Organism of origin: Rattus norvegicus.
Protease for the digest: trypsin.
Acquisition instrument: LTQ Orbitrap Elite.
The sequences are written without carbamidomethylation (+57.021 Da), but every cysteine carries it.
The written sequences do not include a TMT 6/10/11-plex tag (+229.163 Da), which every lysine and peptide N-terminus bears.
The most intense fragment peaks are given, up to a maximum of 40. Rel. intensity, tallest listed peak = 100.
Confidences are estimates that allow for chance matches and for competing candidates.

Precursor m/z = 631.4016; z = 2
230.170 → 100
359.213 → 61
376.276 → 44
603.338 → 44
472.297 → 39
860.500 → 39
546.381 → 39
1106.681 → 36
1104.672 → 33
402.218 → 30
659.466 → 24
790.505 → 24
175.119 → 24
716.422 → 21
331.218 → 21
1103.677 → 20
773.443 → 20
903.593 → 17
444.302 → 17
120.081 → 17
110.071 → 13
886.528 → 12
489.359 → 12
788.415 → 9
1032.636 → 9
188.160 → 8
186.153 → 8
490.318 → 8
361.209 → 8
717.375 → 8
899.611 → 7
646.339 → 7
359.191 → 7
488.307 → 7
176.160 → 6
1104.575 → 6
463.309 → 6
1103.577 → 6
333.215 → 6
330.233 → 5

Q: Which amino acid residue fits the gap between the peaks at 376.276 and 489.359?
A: The gap equals 113.083 and corresponds to leucine or isoleucine (L/I), which has a residue mass of 113.084.

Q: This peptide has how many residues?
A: Number of residues: 7.

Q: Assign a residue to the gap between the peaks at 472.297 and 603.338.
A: Gap: 131.041 | Match: methionine (M) | Residue mass: 131.040

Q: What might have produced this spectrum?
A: EIMLGLK
Certainty: 0.99
Lower-ranked matches: none found

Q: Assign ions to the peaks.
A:
376.276 y1 +K
489.359 y2 +L
546.381 y3 +G
659.466 y4 +L
330.233 y4++
790.505 y5 +M
903.593 y6 +I
359.213 b1 +E
472.297 b2 +I
603.338 b3 +M
716.422 b4 +L
773.443 b5 +G
886.528 b6 +L
331.218 a1
444.302 a2
230.170 intact tag